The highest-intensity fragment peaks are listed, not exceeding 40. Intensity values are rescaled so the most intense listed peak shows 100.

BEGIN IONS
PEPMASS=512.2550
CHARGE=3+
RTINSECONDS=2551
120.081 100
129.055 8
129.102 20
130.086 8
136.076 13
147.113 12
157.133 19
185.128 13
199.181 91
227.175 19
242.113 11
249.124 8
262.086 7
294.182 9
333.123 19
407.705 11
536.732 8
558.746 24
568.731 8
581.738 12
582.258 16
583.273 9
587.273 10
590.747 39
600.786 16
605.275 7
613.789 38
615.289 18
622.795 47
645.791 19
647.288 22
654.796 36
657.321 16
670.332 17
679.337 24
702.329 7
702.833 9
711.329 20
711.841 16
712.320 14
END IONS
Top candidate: no peptide assigned
Neutral mass: 1533.743 Da

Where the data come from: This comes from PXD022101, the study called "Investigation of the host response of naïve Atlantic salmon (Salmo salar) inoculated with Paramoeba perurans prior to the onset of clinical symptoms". Organism(s): Salmo salar. Sample conditions: material: blood serum. Digest: trypsin. Acquisition: HCD on Q Exactive.